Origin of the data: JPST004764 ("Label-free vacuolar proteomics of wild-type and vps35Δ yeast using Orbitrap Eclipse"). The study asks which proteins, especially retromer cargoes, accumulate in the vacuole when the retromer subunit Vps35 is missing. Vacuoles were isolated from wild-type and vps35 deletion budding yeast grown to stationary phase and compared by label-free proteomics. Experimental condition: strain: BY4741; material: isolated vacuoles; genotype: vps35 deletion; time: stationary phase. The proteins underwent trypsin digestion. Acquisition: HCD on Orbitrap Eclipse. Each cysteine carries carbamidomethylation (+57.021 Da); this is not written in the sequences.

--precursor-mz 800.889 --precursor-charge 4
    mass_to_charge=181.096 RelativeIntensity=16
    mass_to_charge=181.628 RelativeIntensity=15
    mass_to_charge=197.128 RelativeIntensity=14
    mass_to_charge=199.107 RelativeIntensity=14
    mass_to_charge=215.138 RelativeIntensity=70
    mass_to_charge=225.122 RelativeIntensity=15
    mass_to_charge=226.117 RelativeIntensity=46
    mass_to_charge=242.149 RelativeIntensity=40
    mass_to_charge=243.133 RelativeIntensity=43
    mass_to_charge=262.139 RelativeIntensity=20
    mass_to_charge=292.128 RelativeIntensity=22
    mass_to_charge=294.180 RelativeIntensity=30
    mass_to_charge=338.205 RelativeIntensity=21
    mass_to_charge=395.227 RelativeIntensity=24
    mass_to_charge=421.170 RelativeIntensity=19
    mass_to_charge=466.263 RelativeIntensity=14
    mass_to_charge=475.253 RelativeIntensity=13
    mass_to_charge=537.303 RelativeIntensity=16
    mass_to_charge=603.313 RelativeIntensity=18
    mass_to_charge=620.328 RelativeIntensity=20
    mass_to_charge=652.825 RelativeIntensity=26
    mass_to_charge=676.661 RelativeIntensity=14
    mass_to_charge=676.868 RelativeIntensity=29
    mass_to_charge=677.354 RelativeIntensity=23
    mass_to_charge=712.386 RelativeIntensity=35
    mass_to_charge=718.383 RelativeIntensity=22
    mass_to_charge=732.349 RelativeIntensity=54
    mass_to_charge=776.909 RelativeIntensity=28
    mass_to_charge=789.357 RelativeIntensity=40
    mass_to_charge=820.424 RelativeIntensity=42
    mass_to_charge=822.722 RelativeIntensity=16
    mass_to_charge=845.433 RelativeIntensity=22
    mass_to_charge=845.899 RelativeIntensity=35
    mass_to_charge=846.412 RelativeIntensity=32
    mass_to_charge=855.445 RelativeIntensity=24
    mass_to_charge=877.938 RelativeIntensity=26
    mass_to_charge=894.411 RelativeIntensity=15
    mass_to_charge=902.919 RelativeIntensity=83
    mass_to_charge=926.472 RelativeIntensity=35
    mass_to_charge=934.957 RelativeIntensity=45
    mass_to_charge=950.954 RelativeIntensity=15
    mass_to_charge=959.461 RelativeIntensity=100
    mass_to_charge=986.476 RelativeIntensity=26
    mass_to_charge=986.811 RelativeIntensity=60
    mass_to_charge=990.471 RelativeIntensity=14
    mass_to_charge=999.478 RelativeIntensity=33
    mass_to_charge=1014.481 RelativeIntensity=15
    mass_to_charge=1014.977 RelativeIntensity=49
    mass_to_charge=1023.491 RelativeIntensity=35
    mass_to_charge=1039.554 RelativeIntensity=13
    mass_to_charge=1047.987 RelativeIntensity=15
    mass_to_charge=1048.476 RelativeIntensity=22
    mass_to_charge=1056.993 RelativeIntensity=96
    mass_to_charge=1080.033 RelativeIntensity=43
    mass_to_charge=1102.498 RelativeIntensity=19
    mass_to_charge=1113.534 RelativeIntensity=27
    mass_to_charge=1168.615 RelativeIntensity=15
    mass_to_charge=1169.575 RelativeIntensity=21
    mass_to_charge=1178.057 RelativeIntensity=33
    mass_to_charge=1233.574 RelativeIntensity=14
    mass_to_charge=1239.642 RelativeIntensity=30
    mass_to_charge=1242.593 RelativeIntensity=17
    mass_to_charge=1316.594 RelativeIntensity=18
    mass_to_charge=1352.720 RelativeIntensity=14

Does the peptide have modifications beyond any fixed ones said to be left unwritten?
No, none.

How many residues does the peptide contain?
Its length is 29 residues.

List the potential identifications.
GSVPTIYQEIDENDSEALAELAHSHVTFK
Conf.: almost certain

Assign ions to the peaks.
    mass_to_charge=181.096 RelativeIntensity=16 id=internal PT-H2O
    mass_to_charge=181.628 RelativeIntensity=15 id=?
    mass_to_charge=197.128 RelativeIntensity=14 id=internal VP
    mass_to_charge=199.107 RelativeIntensity=14 id=internal PT
    mass_to_charge=215.138 RelativeIntensity=70 id=internal TI
    mass_to_charge=225.122 RelativeIntensity=15 id=internal EI-H2O
    mass_to_charge=226.117 RelativeIntensity=46 id=b(3)-H2O
    mass_to_charge=242.149 RelativeIntensity=40 id=?
    mass_to_charge=243.133 RelativeIntensity=43 id=internal EI
    mass_to_charge=262.139 RelativeIntensity=20 id=?
    mass_to_charge=292.128 RelativeIntensity=22 id=internal YQ
    mass_to_charge=294.180 RelativeIntensity=30 id=y(2)
    mass_to_charge=338.205 RelativeIntensity=21 id=?
    mass_to_charge=395.227 RelativeIntensity=24 id=y(3)
    mass_to_charge=421.170 RelativeIntensity=19 id=internal YQE
    mass_to_charge=466.263 RelativeIntensity=14 id=?
    mass_to_charge=475.253 RelativeIntensity=13 id=internal PTIY
    mass_to_charge=537.303 RelativeIntensity=16 id=b(6)-H2O
    mass_to_charge=603.313 RelativeIntensity=18 id=internal PTIYQ
    mass_to_charge=620.328 RelativeIntensity=20 id=y(11)^2+
    mass_to_charge=652.825 RelativeIntensity=26 id=?
    mass_to_charge=676.661 RelativeIntensity=14 id=?
    mass_to_charge=676.868 RelativeIntensity=29 id=y(12)^2+
    mass_to_charge=677.354 RelativeIntensity=23 id=?
    mass_to_charge=712.386 RelativeIntensity=35 id=y(13)^2+
    mass_to_charge=718.383 RelativeIntensity=22 id=b(7)
    mass_to_charge=732.349 RelativeIntensity=54 id=?
    mass_to_charge=776.909 RelativeIntensity=28 id=y(14)^2+
    mass_to_charge=789.357 RelativeIntensity=40 id=?
    mass_to_charge=820.424 RelativeIntensity=42 id=y(15)^2+
    mass_to_charge=822.722 RelativeIntensity=16 id=?
    mass_to_charge=845.433 RelativeIntensity=22 id=?
    mass_to_charge=845.899 RelativeIntensity=35 id=?
    mass_to_charge=846.412 RelativeIntensity=32 id=?
    mass_to_charge=855.445 RelativeIntensity=24 id=y(7)
    mass_to_charge=877.938 RelativeIntensity=26 id=y(16)^2+
    mass_to_charge=894.411 RelativeIntensity=15 id=?
    mass_to_charge=902.919 RelativeIntensity=83 id=?
    mass_to_charge=926.472 RelativeIntensity=35 id=y(8)
    mass_to_charge=934.957 RelativeIntensity=45 id=y(17)^2+
    mass_to_charge=950.954 RelativeIntensity=15 id=?
    mass_to_charge=959.461 RelativeIntensity=100 id=?
    mass_to_charge=986.476 RelativeIntensity=26 id=y(26)^3+
    mass_to_charge=986.811 RelativeIntensity=60 id=y(26)^3+ isotope
    mass_to_charge=990.471 RelativeIntensity=14 id=y(18)-H2O^2+
    mass_to_charge=999.478 RelativeIntensity=33 id=y(18)^2+
    mass_to_charge=1014.481 RelativeIntensity=15 id=?
    mass_to_charge=1014.977 RelativeIntensity=49 id=?
    mass_to_charge=1023.491 RelativeIntensity=35 id=?
    mass_to_charge=1039.554 RelativeIntensity=13 id=y(9)
    mass_to_charge=1047.987 RelativeIntensity=15 id=y(19)-H2O^2+
    mass_to_charge=1048.476 RelativeIntensity=22 id=y(19)-NH3^2+
    mass_to_charge=1056.993 RelativeIntensity=96 id=y(19)^2+
    mass_to_charge=1080.033 RelativeIntensity=43 id=?
    mass_to_charge=1102.498 RelativeIntensity=19 id=?
    mass_to_charge=1113.534 RelativeIntensity=27 id=y(20)^2+
    mass_to_charge=1168.615 RelativeIntensity=15 id=y(10)
    mass_to_charge=1169.575 RelativeIntensity=21 id=?
    mass_to_charge=1178.057 RelativeIntensity=33 id=y(21)^2+
    mass_to_charge=1233.574 RelativeIntensity=14 id=b(23)-NH3^2+
    mass_to_charge=1239.642 RelativeIntensity=30 id=y(11)
    mass_to_charge=1242.593 RelativeIntensity=17 id=?
    mass_to_charge=1316.594 RelativeIntensity=18 id=?
    mass_to_charge=1352.720 RelativeIntensity=14 id=y(12)

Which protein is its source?
Uncharacterized transporter YDR338C (YDR338C, Q05497), residues 198 to 226.

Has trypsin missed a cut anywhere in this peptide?
No, none.

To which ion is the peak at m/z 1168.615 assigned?
It is y(10) at m/z 1168.615: the last 10 residues (ELAHSHVTFK), charge 1+.

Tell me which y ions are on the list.
y2, y3, y7, y8, y9, y10, y11, y12, y13, y14, y15, y16, y17, y18, y19, y20, y21 and y26.